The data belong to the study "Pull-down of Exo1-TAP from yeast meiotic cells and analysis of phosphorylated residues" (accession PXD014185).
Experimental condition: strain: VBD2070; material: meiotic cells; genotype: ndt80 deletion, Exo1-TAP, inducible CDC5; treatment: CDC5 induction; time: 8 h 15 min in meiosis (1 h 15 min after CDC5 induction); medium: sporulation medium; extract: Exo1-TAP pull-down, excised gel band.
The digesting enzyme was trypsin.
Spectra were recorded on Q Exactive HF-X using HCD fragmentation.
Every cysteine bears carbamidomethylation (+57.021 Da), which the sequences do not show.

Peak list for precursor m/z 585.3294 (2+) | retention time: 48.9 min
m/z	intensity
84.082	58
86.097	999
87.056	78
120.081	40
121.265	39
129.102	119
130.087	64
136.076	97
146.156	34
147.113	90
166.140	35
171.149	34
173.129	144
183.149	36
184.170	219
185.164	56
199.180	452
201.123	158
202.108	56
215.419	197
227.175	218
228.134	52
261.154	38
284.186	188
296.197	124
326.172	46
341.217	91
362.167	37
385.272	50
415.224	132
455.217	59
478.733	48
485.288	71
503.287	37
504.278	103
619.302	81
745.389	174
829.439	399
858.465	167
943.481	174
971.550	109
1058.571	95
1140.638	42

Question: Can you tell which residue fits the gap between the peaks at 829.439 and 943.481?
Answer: The spacing comes out at 114.042. That corresponds to asparagine (N), residue mass 114.043.

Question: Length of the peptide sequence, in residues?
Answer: 10 residues.

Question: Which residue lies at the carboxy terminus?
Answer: Lysine, K.

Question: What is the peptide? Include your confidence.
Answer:
1) LLNPLDTQQK: secure

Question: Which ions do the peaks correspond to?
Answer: 86.097 L/I immonium, 199.180 a2, 829.439 y7, 227.175 b2, 943.481 y8, 415.224 y7^2, 129.102 y1-H2O, 504.278 y4, 341.217 b3, 147.113 y1, 619.302 y5, 87.056 N immonium, 130.087 y1-NH3, 84.082 K-NH3 immonium, 228.134 int(LN), 326.172 int(PLD)

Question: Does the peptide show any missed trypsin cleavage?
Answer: Missed cleavages: none.

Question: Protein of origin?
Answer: GID complex subunit 5 (VID28, P40547), residues 701 to 710.

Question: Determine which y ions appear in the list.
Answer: y1, y4, y5, y7 and y8.

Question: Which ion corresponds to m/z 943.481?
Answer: m/z 943.481 represents y8, namely the last 8 residues (NPLDTQQK), charge 1+.